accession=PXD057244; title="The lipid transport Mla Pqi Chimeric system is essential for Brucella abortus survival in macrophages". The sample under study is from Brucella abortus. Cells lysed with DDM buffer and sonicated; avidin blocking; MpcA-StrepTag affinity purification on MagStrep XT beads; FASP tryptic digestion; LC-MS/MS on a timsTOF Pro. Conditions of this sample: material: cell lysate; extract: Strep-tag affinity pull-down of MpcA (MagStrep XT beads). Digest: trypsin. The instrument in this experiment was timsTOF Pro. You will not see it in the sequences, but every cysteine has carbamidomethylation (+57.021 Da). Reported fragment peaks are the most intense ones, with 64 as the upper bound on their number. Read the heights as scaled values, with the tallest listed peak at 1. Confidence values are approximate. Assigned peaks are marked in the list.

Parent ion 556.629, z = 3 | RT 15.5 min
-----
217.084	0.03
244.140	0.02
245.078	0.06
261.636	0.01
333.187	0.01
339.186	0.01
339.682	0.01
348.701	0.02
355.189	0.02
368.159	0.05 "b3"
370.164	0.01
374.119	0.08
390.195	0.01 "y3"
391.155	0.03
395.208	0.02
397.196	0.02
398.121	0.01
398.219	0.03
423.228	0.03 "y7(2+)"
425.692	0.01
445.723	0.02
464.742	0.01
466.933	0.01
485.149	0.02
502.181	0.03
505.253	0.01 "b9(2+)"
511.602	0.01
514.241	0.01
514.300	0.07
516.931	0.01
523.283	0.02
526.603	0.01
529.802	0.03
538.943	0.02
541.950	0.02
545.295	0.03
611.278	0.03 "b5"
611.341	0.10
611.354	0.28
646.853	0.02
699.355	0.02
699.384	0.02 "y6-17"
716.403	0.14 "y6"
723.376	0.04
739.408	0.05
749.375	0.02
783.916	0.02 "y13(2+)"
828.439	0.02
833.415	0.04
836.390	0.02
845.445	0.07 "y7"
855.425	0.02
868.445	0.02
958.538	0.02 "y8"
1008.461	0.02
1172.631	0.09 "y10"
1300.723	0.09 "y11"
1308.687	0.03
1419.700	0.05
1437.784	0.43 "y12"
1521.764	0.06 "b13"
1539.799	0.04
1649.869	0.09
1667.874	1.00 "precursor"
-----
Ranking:
1. TEHKDVLEGIRNEK (confidence 99%)
Modified residues: none
Molecular formula: C70H118N22O25
Cleavages seen: 11 of 13
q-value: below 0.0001
Residues whose order the peaks leave open: I10-R11, N12-E13